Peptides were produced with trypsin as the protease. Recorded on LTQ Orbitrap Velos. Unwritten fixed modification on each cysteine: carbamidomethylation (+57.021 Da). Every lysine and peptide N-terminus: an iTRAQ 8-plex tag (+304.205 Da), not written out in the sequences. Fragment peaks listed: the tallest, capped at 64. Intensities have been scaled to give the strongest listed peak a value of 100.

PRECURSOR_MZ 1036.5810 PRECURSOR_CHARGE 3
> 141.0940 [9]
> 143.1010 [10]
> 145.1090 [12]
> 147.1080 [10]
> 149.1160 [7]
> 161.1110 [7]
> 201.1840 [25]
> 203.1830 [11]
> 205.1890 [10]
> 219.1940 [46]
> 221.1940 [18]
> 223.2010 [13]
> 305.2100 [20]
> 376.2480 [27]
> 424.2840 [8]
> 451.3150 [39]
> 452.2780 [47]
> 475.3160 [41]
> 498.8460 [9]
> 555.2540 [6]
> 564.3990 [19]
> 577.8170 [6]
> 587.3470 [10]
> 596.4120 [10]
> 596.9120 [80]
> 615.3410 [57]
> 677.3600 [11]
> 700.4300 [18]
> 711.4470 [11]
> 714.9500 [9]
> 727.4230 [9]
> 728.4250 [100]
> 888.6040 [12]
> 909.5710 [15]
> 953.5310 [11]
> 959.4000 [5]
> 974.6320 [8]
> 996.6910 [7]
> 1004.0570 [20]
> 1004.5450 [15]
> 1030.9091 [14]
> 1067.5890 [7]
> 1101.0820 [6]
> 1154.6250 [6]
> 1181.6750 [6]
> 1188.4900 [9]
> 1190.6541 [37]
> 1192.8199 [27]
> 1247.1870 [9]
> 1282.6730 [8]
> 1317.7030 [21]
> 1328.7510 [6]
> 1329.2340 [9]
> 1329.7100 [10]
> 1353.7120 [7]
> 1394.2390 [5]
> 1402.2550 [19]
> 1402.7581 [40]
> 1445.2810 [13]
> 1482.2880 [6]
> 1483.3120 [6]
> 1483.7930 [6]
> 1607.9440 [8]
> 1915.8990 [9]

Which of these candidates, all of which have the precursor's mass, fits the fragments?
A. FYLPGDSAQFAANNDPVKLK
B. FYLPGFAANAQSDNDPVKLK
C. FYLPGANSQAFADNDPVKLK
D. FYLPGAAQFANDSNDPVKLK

Selected: C, FYLPGANSQAFADNDPVKLK. Compare the matched b and y ions: 15 for A, 15 for B, 19 for C and 16 for D.

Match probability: 99%
Fragment assignments:
451.3150  y1+
564.3990  y2+
996.6910  y3+
498.8460  y3++
1192.8199  y5+
596.9120  y5++
711.4470  y7++
1607.9440  y9+
1190.6541  y17++
1247.1870  y18++
452.2780  b1+
615.3410  b2+
728.4250  b3+
953.5310  b6+
1067.5890  b7+
1154.6250  b8+
1282.6730  b9+
1353.7120  b10+
1915.8990  b15+
424.2840  a1+
587.3470  a2+
700.4300  a3+
1030.9091  prec-NH3+++
305.2100  intact tag